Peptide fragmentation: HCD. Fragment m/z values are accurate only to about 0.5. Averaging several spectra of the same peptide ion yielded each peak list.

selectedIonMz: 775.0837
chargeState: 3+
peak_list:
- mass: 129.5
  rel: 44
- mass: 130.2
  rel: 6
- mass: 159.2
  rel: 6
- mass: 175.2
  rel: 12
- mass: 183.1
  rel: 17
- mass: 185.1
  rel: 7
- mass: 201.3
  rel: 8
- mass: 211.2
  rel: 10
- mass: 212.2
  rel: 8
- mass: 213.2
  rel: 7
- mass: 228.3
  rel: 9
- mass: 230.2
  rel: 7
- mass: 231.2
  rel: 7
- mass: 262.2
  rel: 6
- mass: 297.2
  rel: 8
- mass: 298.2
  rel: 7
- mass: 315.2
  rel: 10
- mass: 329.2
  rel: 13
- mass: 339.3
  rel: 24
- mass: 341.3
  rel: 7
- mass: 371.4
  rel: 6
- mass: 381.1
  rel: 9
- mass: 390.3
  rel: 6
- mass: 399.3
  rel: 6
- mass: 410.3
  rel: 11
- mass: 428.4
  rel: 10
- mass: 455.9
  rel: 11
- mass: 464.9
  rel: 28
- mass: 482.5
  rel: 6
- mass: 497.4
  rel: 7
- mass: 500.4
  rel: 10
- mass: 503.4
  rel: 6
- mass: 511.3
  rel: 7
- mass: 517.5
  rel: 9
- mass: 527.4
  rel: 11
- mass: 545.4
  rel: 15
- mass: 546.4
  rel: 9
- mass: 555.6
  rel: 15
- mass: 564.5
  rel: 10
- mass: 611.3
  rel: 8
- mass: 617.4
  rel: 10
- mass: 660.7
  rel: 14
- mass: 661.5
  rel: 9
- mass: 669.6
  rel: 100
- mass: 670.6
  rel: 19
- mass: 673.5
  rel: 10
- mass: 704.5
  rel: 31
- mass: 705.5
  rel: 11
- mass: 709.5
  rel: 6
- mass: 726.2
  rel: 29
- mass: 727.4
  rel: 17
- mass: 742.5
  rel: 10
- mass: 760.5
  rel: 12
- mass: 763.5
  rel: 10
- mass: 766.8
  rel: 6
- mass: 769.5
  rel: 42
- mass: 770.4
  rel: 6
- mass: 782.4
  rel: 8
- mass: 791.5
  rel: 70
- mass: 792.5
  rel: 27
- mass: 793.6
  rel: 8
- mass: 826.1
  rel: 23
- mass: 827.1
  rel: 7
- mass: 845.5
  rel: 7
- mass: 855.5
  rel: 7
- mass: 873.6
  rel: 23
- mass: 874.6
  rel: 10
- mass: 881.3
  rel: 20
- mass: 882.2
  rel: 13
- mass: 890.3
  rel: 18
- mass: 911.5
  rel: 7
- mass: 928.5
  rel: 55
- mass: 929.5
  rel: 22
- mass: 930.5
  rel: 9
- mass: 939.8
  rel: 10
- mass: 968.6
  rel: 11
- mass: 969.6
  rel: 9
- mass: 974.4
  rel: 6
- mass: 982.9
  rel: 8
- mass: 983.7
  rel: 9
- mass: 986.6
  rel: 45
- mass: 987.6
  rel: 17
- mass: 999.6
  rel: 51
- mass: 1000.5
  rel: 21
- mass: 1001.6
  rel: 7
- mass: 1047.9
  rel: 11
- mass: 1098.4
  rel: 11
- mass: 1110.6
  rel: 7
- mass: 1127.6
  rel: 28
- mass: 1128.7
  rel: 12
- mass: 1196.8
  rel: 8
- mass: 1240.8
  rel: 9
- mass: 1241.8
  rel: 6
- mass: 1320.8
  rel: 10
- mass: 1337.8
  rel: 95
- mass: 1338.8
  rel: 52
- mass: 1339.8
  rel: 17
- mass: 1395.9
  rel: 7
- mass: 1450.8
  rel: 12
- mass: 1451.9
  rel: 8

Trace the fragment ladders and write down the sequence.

The 3+ precursor at m/z 775.0837 corresponds to a neutral mass of 2322.229 Da.

y series (read from the C-terminus; start 19.018, water plus a proton):
y1 175.2: +156.2 = R
y2 262.2: +87.0 = S
y3 390.3: +128.1 = K/Q
y4 503.4: +113.1 = L/I
y5 617.4: +114.0 = N
y6 704.5: +87.1 = S
y7 791.5: +87.0 = S
y8 928.5: +137.0 = H
y9 999.6: +71.1 = A
y10 1127.6: +128.0 = K/Q
y11 1240.8: +113.2 = L/I
y12 1337.8: +97.0 = P
y13 1450.8: +113.0 = L/I
Between the last y ion and the whole peptide (MH+): 872.4 = a stretch that the mass alone does not identify

b-ion series, N-terminus onward, starting at 1.007 (a proton):
b2 230.2: +229.2 = a gap that could be D + N, or K/Q + T
b(n) 545.4: +315.2 = a gap that could be E + W
b(n) 673.5: +128.1 = K/Q
b(n) 760.5: +87.0 = S
b(n) 873.6: +113.1 = L/I
b(n) 986.6: +113.0 = L/I
b(n) 1196.8: +210.2 = a gap that could be L/I + P
b(n) 1395.9: +199.1 = a gap that could be A + K/Q

These steps get as far as [gap 229.2][gap 315.2](K/Q)SLLPL(K/Q)AHSSNL(K/Q)SR, leaving the gaps open. I and L are not distinguished.

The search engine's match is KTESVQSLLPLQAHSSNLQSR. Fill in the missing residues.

Gap 229.2 -> KT (229.143)
Gap 315.2 -> ESV (315.143)
Peptide mass: 2322.229 Da (calculated).

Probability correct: 0.99
Annotated peaks: {"175.2": "y1", "230.2": "b2", "262.2": "y2", "341.3": "b3-18", "390.3": "y3", "464.9": "y8(2+)", "500.4": "y9(2+)", "503.4": "y4", "527.4": "b5-18", "545.4": "b5", "564.5": "y10(2+)", "617.4": "y5", "669.6": "y12(2+)", "673.5": "b6", "704.5": "y6", "705.5": "y6 isotope", "726.2": "y13(2+)", "742.5": "b7-18", "760.5": "b7", "769.5": "parent-18(3+)", "782.4": "y14(2+)", "791.5": "y7", "792.5": "y7 isotope", "826.1": "y15(2+)", "855.5": "b8-18", "873.6": "b8", "874.6": "b8 isotope", "890.3": "y16(2+)", "928.5": "y8", "929.5": "y8 isotope", "939.8": "y17(2+)", "968.6": "b9-18", "986.6": "b9", "987.6": "b9 isotope", "999.6": "y9", "1000.5": "y9 isotope", "1047.9": "y19(2+)", "1098.4": "y20(2+)", "1110.6": "y10-17", "1127.6": "y10", "1128.7": "y10 isotope", "1196.8": "b11", "1240.8": "y11", "1241.8": "y11 isotope", "1320.8": "y12-17", "1337.8": "y12", "1338.8": "y12 isotope", "1395.9": "b13", "1450.8": "y13", "1451.9": "y13 isotope"}